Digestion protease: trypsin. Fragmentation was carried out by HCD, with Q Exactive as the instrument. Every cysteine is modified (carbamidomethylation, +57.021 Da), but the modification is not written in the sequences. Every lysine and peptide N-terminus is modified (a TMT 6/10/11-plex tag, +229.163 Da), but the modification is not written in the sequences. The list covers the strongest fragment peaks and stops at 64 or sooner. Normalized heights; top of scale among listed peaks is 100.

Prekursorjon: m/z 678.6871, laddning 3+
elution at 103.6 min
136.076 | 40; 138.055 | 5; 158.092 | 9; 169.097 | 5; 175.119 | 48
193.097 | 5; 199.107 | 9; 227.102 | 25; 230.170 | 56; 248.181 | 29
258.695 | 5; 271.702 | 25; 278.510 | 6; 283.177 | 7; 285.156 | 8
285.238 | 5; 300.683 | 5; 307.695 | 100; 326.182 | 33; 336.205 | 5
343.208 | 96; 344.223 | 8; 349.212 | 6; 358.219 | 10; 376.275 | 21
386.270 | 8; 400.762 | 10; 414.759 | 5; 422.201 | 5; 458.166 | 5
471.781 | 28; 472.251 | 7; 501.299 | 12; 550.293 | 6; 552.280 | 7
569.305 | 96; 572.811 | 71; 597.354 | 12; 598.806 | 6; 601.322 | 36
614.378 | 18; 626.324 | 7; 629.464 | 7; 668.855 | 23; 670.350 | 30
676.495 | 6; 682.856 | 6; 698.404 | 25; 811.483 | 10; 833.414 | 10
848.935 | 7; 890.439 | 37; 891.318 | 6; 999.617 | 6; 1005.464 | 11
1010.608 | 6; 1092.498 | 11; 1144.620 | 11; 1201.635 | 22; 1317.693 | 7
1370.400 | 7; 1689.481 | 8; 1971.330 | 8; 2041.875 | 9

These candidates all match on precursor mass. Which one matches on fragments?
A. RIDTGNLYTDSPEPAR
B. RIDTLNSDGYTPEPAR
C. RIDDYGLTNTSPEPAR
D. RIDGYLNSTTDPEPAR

B, i.e. RIDTLNSDGYTPEPAR. The b and y ions that match come to 9 for A, 21 for B, 8 for C and 9 for D.

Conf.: 99%
Annotated peaks: Y immonium = 136.076, y1-NH3 = 158.092, int. PA = 169.097, y1 = 175.119, int. TP = 199.107, int. PE = 227.102, tag ion = 230.170, y5 2+ = 285.156, b3 2+ = 307.695, y3-NH3 = 326.182, y3 = 343.208, b4-H2O 2+ = 349.212, b4 2+ = 358.219, b1 = 386.270, b5 2+ = 414.759, b6 2+ = 471.781, y4 = 472.251, y5-NH3 = 552.280, y5 = 569.305, b8 2+ = 572.811, b3-NH3 = 597.354, b9 2+ = 601.322, b3 = 614.378, y6 = 670.350, b10 2+ = 682.856, b4-NH3 = 698.404, b5-NH3 = 811.483, y7 = 833.414, y8 = 890.439, y9 = 1005.464, y10 = 1092.498, b8 = 1144.620, b9 = 1201.635